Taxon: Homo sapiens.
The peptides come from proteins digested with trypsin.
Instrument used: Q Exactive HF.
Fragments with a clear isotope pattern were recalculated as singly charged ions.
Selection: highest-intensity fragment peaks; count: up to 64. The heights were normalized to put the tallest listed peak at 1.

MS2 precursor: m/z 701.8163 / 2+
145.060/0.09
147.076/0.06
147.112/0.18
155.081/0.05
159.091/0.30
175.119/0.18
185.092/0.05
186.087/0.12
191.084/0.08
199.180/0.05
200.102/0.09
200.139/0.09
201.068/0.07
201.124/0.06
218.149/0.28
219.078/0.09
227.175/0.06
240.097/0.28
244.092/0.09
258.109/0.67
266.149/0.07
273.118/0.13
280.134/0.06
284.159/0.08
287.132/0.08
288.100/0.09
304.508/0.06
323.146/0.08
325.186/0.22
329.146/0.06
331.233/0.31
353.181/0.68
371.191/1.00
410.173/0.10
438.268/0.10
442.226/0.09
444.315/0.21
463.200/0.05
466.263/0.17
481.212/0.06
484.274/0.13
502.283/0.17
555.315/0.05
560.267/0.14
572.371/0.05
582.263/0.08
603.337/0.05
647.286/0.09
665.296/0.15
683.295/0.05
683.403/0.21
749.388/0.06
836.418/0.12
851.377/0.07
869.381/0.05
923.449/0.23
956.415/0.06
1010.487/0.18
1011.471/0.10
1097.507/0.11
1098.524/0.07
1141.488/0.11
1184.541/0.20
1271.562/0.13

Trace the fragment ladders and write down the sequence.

From precursor m/z 701.8163 and charge 2+, the neutral mass comes to 1401.618 Da.

Reading the y ions from the C-terminus, with water plus a proton (19.018) as the start:
y1 175.119: +156.101 = R
y? 749.388: +574.269 = a gap (residues unknown)
y? 836.418: +87.030 = S
y? 923.449: +87.031 = S
y? 1010.487: +87.038 = S
y? 1097.507: +87.020 = S
y? 1184.541: +87.034 = S
y? 1271.562: +87.021 = S
From the end of the y ladder to the whole peptide (MH+): 131.06 = M

That gives MSSSSSS[gap 574.269]R; these steps do not settle the rest.

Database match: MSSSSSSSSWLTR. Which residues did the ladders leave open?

574.269 = SSWLT (calculated 574.275)
Total: 1401.619 Da calculated, 1401.618 Da from the precursor.

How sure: 0.99
Annotated peaks:
mz,ion
159.091,imm. W
175.119,y1
191.084,a2
201.068,b2-H2O
219.078,b2
288.100,b3-H2O
749.388,y6
836.418,y7
923.449,y8
1010.487,y9
1097.507,y10
1184.541,y11
1271.562,y12